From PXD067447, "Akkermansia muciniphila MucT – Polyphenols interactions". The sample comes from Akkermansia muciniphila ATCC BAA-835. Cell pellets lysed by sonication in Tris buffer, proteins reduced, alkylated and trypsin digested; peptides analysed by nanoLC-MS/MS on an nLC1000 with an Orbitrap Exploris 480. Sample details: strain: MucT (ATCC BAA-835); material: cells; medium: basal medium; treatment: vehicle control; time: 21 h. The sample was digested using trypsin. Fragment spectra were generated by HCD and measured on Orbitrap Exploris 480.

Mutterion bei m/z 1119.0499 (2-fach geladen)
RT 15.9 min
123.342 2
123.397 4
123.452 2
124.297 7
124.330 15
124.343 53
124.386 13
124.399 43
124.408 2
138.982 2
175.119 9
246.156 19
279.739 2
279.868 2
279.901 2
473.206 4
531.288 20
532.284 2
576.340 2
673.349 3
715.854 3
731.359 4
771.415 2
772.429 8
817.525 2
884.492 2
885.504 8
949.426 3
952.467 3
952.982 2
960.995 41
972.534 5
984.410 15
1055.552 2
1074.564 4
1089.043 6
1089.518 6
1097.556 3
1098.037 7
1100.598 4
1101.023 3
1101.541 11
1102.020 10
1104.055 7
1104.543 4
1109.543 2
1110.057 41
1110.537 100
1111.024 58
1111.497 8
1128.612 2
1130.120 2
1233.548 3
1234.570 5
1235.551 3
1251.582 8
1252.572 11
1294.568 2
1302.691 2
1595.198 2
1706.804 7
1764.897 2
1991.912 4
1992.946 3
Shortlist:
1) GSGDRYGQNSSGKLVAEGVEAR | 90%
Mods: none
Formula: C91H149N31O35
Calculated mass: 2236.0832 Da
Bonds covered: 8 of 21
Protein match: Inosine-5'-monophosphate dehydrogenase (guaB, B2UQ38)
Fragment annotation:
y1+: 175.119
y2+: 246.156
b5+: 473.206
y5+: 531.288
y7+: 731.359
y18-NH3++: 952.467
y18++: 960.995
parent-H2O++: 1110.057
parent-NH3++: 1110.537
b13+: 1294.568
y13+: 1302.691
b17+: 1706.804
y17+: 1764.897
b20+: 1991.912